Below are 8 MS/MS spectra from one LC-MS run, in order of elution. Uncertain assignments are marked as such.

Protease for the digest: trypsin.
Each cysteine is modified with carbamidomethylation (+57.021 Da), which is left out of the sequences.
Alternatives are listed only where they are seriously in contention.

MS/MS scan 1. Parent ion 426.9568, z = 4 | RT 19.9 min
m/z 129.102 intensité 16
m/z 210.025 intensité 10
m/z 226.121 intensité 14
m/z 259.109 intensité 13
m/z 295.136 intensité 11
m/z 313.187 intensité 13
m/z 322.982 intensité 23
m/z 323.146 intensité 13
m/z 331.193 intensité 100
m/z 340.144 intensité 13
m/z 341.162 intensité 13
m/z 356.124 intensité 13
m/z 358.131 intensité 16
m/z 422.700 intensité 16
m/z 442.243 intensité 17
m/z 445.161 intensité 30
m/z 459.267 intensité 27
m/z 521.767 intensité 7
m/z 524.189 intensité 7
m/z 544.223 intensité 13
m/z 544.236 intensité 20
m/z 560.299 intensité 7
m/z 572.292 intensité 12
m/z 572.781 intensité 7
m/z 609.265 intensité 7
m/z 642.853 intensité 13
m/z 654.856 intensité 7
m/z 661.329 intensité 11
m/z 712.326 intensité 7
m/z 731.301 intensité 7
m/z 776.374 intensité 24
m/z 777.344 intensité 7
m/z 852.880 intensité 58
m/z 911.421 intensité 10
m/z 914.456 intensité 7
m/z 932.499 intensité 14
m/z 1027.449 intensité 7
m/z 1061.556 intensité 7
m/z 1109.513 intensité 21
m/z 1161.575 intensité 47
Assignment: ADGNSVTQGVDTTQPSK
Confidence in the match: 90%
Close rivals: nothing close
PTMs: none | Precursor mass error: +1.1 ppm | Explained intensity: 49%
Identified fragments: 331.193 is y3, 560.299 is y5, 776.374 is y7, 1161.575 is y11, 358.131 is b4, 445.161 is b5, 544.236 is b6, 129.102 is y1-H2O, 313.187 is y3-H2O, 914.456 is y9-H2O, 521.767 is y10-H2O++, 572.292 is y11-H2O++, 572.781 is y11-NH3++, 911.421 is b10-H2O, 1027.449 is b11-NH3, 422.700 is prec-NH3++++

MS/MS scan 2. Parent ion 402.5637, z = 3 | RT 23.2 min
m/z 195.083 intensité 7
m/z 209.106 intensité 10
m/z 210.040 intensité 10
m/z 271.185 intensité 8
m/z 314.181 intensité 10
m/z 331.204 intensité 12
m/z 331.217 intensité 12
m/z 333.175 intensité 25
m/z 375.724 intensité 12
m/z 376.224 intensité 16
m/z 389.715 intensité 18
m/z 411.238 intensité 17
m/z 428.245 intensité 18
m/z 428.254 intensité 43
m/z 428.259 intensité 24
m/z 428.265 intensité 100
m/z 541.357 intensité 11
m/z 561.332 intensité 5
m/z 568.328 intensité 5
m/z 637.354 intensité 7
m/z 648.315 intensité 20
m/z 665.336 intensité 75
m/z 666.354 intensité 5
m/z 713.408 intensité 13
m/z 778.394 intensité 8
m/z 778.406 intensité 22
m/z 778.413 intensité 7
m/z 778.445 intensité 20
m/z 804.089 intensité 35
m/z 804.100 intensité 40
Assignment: IEGVEHLPRR
Confidence in the match: 30%
Close rivals: KGHAVGDIPGVR 25%
Identified fragments for the leading candidate: 331.217 is y2, 428.265 is y3, 541.357 is y4, 271.185 is y4++, 665.336 is b6, 778.406 is b7, 389.715 is b7++, 331.204 is y5-NH3++

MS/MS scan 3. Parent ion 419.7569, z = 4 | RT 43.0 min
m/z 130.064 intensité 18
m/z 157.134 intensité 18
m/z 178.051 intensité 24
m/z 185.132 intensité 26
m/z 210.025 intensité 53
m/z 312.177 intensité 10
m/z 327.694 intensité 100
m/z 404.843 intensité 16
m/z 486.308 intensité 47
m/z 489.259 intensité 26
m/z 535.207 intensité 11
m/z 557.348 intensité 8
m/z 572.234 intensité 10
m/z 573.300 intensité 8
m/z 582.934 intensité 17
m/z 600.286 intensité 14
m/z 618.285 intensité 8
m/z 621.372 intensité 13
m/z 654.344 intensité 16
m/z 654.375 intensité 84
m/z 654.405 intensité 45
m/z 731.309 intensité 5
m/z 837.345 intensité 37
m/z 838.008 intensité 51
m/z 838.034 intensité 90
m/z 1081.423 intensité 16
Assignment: LVVGDLGPGARQPRLK
Confidence in the match: 60%
Close rivals: nothing close
Identified fragments: 654.375 is b7

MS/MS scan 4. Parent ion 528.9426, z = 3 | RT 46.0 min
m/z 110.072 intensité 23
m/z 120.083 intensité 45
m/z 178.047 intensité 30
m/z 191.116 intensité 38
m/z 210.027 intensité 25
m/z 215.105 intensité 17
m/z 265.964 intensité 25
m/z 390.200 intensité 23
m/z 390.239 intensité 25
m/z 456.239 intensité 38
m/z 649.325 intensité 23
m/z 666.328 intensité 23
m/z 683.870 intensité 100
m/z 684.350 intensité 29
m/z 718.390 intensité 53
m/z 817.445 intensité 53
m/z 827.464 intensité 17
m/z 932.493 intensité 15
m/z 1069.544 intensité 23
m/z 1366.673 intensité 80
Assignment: AFPSLHDVTNIQSR
Confidence in the match: 90%
Close rivals: nothing close
PTMs: none | Precursor mass error: +0.2 ppm | Explained intensity: 52%
Identified fragments: 718.390 is y6, 817.445 is y7, 932.493 is y8, 1069.544 is y9, 683.870 is y12++, 191.116 is a2, 215.105 is DV internal, 110.072 is imm H, 120.083 is imm F

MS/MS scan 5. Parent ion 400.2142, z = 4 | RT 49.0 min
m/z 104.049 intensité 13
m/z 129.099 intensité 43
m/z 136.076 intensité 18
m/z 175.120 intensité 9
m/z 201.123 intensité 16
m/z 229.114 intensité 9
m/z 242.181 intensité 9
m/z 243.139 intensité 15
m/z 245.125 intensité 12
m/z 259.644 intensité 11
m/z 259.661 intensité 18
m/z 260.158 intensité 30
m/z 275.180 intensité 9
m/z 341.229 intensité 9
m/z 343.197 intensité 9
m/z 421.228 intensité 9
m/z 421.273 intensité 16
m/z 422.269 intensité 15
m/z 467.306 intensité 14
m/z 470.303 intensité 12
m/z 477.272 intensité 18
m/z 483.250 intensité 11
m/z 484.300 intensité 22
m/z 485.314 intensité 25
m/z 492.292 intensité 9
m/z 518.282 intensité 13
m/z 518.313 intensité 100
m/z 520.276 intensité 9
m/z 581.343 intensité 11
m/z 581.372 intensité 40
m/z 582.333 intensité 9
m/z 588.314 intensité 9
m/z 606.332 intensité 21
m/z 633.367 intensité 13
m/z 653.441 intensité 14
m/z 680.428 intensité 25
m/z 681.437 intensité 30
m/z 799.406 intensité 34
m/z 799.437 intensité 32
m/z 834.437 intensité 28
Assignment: LKLDYMDIEAMKK
Confidence in the match: 90%
Close rivals: nothing close
PTMs: none | Precursor mass error: +1.3 ppm | Explained intensity: 15%
Identified fragments: 606.332 is y5, 834.437 is y7, 483.250 is y8++, 470.303 is b4, 633.367 is b5, 588.314 is y5-H2O, 136.076 is imm Y

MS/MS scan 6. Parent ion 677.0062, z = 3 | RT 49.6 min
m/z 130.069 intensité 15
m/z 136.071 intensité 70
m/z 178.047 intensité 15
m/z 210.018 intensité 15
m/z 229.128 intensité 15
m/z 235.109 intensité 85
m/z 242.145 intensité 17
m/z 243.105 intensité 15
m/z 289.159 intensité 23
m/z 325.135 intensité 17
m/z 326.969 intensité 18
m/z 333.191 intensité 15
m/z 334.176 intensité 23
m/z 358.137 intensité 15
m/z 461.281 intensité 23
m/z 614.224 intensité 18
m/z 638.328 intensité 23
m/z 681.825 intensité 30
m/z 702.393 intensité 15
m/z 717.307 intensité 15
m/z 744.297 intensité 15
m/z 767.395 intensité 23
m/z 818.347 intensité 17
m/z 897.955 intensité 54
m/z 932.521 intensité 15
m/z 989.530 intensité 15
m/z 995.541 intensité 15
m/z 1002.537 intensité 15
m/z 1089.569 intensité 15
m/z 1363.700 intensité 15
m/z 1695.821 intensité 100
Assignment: YAVYGLSADNADSQLKWK
Confidence in the match: 90%
Close rivals: nothing close
PTMs: none | Precursor mass error: +0.7 ppm | Explained intensity: 47%
Identified fragments: 333.191 is y2, 461.281 is y3, 1089.569 is y9, 638.328 is y11++, 681.825 is y12++, 1695.821 is y15, 897.955 is y16++, 235.109 is b2, 334.176 is b3

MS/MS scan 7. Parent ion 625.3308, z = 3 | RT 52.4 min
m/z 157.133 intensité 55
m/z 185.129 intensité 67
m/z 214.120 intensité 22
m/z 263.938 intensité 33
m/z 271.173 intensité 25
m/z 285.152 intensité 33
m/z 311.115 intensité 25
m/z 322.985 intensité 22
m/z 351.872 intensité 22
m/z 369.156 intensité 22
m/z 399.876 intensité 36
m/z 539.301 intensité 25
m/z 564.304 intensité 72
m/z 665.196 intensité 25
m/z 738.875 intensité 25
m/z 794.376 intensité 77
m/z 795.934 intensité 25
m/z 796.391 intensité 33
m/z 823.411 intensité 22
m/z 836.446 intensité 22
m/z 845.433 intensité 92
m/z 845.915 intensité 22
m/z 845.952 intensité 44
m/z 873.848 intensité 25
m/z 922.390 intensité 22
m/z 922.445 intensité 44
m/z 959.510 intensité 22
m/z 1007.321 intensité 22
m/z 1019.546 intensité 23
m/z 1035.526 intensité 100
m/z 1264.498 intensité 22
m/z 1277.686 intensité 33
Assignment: AIVNAQELLQDDRFNK
Confidence in the match: 90%
Close rivals: nothing close
PTMs: none | Precursor mass error: +0.6 ppm | Explained intensity: 40%
Identified fragments: 794.376 is y6, 922.445 is y7, 1035.526 is y8, 738.875 is y12++, 845.433 is y14++, 185.129 is b2, 157.133 is a2

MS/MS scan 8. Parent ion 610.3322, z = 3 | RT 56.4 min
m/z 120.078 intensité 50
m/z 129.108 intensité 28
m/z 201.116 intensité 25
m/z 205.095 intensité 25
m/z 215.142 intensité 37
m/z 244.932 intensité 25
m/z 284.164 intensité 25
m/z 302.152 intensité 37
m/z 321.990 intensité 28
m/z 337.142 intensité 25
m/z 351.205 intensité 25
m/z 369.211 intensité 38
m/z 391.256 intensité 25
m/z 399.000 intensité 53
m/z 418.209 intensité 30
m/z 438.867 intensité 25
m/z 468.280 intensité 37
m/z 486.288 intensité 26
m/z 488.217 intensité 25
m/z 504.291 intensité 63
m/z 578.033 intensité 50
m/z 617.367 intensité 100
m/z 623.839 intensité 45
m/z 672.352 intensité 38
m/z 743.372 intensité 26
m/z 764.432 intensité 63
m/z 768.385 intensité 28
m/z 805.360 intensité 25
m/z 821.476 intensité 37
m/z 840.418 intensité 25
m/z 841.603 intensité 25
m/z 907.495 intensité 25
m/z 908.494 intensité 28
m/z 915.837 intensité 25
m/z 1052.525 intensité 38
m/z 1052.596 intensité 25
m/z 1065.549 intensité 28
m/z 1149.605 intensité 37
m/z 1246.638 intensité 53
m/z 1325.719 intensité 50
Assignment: LTVTAPPPGSSGFLSIER
Confidence in the match: 99%
Close rivals: nothing close
PTMs: none | Precursor mass error: +0.9 ppm | Explained intensity: 38%
Identified fragments: 617.367 is y5, 764.432 is y6, 908.494 is y8, 1052.525 is y10, 1149.605 is y11, 1246.638 is y12, 672.352 is y13++, 215.142 is b2, 486.288 is b5, 1065.549 is b12, 1325.719 is b14, 468.280 is b5-H2O